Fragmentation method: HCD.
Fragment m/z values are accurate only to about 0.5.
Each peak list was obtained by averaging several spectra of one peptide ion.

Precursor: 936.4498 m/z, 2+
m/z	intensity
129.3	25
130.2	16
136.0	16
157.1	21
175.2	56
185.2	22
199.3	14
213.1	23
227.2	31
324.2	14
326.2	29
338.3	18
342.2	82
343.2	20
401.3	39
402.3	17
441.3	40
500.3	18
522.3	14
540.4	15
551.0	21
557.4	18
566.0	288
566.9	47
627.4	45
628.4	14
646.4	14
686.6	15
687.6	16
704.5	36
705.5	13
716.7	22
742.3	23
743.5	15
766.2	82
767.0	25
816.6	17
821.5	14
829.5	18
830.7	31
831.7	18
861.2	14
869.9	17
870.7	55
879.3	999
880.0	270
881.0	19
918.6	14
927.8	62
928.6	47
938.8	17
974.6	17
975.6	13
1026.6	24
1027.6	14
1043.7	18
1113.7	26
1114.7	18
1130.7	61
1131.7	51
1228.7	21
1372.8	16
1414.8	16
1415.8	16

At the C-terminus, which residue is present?
R, arginine.

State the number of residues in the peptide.
Peptide length = 15 residues.

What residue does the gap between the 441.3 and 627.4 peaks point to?
Difference 186.1, in line with tryptophan (W) (residue mass 186.1).

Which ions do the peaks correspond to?
  157.1 y1-H2O
  175.2 y1
  185.2 a2
  213.1 b2
  342.2 b3
  401.3 y3
  441.3 b4
  566.0 y9 2+
  627.4 b5
  628.4 b5 iso1
  704.5 y5
  705.5 y5 iso1
  716.7 y11 2+
  742.3 b6
  766.2 y12 2+
  830.7 y13 2+
  879.3 y14 2+
  1026.6 y8-NH3
  1027.6 y8-NH3 iso1
  1113.7 y9-NH3
  1114.7 y9-NH3 iso1
  1130.7 y9
  1131.7 y9 iso1
  1228.7 y10-NH3

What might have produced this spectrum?
DPEVWDSPLEFRPER
Match confidence: very strong